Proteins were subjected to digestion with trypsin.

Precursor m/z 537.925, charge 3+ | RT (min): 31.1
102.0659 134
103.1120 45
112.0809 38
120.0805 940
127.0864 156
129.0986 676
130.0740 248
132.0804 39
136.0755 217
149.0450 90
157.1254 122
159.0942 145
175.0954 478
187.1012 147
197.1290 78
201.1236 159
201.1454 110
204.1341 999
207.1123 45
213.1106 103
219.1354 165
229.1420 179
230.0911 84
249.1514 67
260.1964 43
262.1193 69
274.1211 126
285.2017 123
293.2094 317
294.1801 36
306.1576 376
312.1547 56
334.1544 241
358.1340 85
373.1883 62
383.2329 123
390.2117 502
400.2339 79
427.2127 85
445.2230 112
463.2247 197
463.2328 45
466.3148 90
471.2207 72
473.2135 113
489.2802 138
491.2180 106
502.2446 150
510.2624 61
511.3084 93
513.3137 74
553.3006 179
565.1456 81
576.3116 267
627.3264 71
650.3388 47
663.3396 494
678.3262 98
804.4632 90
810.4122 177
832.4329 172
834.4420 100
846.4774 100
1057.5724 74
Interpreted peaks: 390.2117 y3 +NTR; 489.2802 y4 +V; 576.3116 y5 +S; 663.3396 y6 +S; 810.4122 y7 +F; 358.1340 b3 +DNQ; 471.2207 b4 +L; 130.0740 y2-NH3++; 373.1883 y3-NH3; 120.0805 imm(F)
Possible peptides:
#1 DNQLETTFSSVNTR: 99%
Molecular formula: C66H106N20O27
Monoisotopic mass: 1610.7536 Da
Intensity explained: 27%
Cleavages seen: 7 of 13
Residues the ladder does not order: D1-Q3, E5-T7, N12-R14